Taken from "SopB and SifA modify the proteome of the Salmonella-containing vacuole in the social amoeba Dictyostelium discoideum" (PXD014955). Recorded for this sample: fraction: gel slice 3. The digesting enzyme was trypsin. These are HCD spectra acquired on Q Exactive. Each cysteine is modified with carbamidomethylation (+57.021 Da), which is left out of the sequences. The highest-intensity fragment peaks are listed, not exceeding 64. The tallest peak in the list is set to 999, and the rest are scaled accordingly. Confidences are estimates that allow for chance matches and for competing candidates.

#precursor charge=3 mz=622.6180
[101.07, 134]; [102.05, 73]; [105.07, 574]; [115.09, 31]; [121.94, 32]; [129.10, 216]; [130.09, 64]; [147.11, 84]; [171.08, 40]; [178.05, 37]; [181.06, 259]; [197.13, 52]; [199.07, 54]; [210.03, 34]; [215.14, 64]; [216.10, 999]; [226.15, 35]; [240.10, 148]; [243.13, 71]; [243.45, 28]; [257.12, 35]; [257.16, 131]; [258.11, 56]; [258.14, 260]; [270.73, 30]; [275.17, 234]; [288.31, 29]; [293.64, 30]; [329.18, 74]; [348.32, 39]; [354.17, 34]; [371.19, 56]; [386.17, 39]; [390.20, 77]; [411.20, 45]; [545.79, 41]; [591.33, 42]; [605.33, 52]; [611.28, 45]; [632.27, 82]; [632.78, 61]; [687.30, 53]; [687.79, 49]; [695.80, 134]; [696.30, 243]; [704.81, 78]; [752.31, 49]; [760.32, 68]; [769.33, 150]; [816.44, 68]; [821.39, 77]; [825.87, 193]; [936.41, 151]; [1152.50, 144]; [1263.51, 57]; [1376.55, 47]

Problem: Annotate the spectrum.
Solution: 101.07 = imm(Q), 102.05 = imm(E), 129.10 = y1-H2O, 130.09 = y1-NH3, 147.11 = y1, 199.07 = b2-NH3, 215.14 = internal-LE-CO, 216.10 = b2, 240.10 = internal-EQ-H2O, 243.13 = internal-LE, 257.12 = internal-QQ, 257.16 = y2-H2O, 258.11 = internal-EQ, 258.14 = y2-NH3, 275.17 = y2, 329.18 = b3, 371.19 = internal-QLE, 386.17 = internal-EQQ, 390.20 = y3, 411.20 = y7^2+, 605.33 = y5, 632.27 = y11-NH3^2+, 695.80 = y12-H2O^2+, 696.30 = y12-NH3^2+, 704.81 = y12^2+, 760.32 = y13-H2O^2+, 769.33 = y13^2+, 821.39 = y7, 825.87 = y14^2+, 936.41 = y8, 1152.50 = y10, 1263.51 = y11-NH3

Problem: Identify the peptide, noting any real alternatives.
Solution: SQLEQQSEDSESKDQK (99%)

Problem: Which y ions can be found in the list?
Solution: y1, y2, y3, y5, y7, y8, y10, y12, y13 and y14.

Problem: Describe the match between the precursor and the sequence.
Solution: Expected m/z 622.6168; deviation +1.9 ppm.

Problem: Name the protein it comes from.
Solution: Zipper-like domain-containing protein (zipA, Q54L07, Dictyostelium discoideum), residues 542 to 557.